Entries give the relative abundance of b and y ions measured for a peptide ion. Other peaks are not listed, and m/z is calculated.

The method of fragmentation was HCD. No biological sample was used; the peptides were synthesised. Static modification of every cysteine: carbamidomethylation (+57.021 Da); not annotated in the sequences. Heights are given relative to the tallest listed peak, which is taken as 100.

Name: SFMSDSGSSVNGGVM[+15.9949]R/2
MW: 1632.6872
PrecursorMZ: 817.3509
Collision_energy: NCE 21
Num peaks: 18
175.119 18 y1
235.108 49 b2
322.154 19 y2
366.148 22 b3
453.180 16 b4
535.266 35 y5
568.207 17 b5
634.780 11 y13++
649.309 77 y6
655.239 15 b6
700.301 100 y14++
748.377 29 y7
835.409 35 y8
922.441 26 y9
979.463 65 y10
1066.495 41 y11
1181.521 37 y12
1268.554 67 y13

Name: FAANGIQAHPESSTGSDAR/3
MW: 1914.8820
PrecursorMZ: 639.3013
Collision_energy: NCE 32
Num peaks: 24
175.119 5 y1
219.113 82 b2
246.156 61 y2
290.150 11 b3
303.646 1 y6++
361.183 1 y3
404.193 2 b4
503.725 10 y10++
505.237 6 y5
572.255 19 y11++
606.284 5 y6
607.773 8 y12++
671.803 21 y13++
728.345 13 y14++
756.856 34 y15++
780.348 10 y8
813.877 36 y16++
849.396 71 y17++
884.914 24 y18++
909.391 5 y9
1006.444 100 y10
1143.503 16 y11
1214.540 11 y12
1342.598 6 y13

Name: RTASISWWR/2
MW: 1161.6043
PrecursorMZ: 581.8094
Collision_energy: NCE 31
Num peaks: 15
175.119 100 y1
258.156 3 b2
329.193 2 b3
361.198 10 y2
416.225 6 b4
529.309 21 b5
547.278 7 y3
616.341 36 b6
634.310 15 y4
747.394 5 y5
802.421 83 b7
834.426 13 y6
905.463 34 y7
988.500 56 b8
1006.510 70 y8

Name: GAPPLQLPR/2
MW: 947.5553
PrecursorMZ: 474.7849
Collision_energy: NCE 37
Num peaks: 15
129.066 4 b2
175.119 5 y1
226.119 1 b3
257.161 1 y4++
272.172 11 y2
313.703 1 y5++
323.171 1 b4
362.229 35 y6++
385.256 11 y3
410.756 49 y7++
436.255 4 b5
513.314 36 y4
626.398 32 y5
723.451 100 y6
820.504 10 y7

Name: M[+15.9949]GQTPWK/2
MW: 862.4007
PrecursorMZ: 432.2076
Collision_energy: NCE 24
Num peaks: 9
147.113 66 y1
205.064 22 b2
333.123 25 b3
333.192 19 y2
430.245 100 y3
434.170 27 b4
531.293 61 y4
659.351 24 y5
716.373 70 y6

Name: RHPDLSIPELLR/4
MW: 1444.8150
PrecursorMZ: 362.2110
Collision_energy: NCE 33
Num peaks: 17
147.587 3 b2++
175.119 76 y1
201.147 3 y3++
253.627 100 b4++
288.203 47 y2
294.167 45 b2
310.169 32 b5++
314.195 35 y5++
353.685 34 b6++
401.287 99 y3
410.227 3 b7++
506.247 75 b4
530.330 74 y4
619.331 25 b5
627.382 42 y5
706.363 71 b6
819.447 8 b7

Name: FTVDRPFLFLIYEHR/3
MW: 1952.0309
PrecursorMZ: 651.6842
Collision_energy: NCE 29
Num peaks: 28
175.119 15 y1
249.123 13 b2
302.646 12 y4++
312.178 24 y2
359.188 13 y5++
415.730 8 y6++
432.224 3 b7++
441.220 15 y3
488.766 20 b8++
489.264 8 y7++
562.300 22 b9++
604.284 100 y4
618.842 7 b10++
619.320 4 b5
717.368 75 y5
745.917 14 y11++
803.430 26 y12++
830.452 41 y6
852.965 90 y13++
863.441 20 b7
903.489 67 y14++
976.525 44 b8
977.520 30 y7
1090.604 5 y8
1123.594 53 b9
1236.678 30 b10
1237.673 11 y9
1349.762 7 b11

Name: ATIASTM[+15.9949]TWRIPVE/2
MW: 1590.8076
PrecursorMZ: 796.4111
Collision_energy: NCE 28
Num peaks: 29
148.060 9 y1
173.092 11 b2
247.129 7 y2
286.176 19 b3
344.182 100 y3
357.213 21 b4
444.245 5 b5
457.266 20 y4
545.293 1 b6
568.282 17 b10++
574.792 2 y9++
613.367 28 y5
618.308 2 y10++
624.824 6 b11++
653.827 4 y11++
673.350 6 b12++
692.328 2 b7
710.369 5 y12++
722.884 4 b13++
793.376 2 b8
799.446 17 y6
900.494 21 y7
1047.529 19 y8
1135.556 21 b10
1148.577 21 y9
1235.609 35 y10
1248.641 53 b11
1306.646 20 y11
1419.730 3 y12

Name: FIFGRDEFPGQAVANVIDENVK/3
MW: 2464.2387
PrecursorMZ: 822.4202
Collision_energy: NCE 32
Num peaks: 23
147.113 19 y1
261.160 19 b2
360.224 11 y3
489.267 17 y4
506.748 5 b8++
604.294 33 y5
647.814 21 b11++
683.333 46 b12++
717.378 58 y6
727.386 6 y14++
816.446 15 y7
865.420 35 b7
930.489 37 y8
931.483 23 b17++
1001.526 66 y9
1012.489 100 b8
1029.516 9 y19++
1100.595 21 y10
1166.563 20 b10
1171.632 15 y11
1294.621 12 b11
1365.659 16 b12
1464.727 6 b13

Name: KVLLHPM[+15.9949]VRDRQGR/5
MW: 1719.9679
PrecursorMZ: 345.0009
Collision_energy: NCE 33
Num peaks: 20
175.119 20 y1
228.171 3 b2
232.140 11 y2
258.654 44 y4++
296.170 15 y7+++
316.167 14 y5++
341.255 7 b3
345.182 8 y8+++
360.199 18 y3
377.533 100 y9+++
394.218 3 y6++
423.219 34 y10+++
443.752 7 y7++
454.339 7 b4
460.914 13 y11+++
498.609 7 y12+++
516.293 16 b13+++
517.270 6 y8++
565.796 31 y9++
631.327 2 y5

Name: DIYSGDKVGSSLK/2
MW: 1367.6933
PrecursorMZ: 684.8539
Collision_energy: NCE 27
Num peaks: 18
147.113 16 y1
229.118 29 b2
260.197 4 y2
347.229 3 y3
392.182 14 b3
445.751 4 y9++
479.214 5 b4
489.267 23 y10++
491.282 8 y5
570.798 100 y11++
590.351 4 y6
627.340 18 y12++
718.446 9 y7
878.425 8 b8
890.494 19 y9
977.526 40 y10
1140.589 34 y11
1222.595 5 b12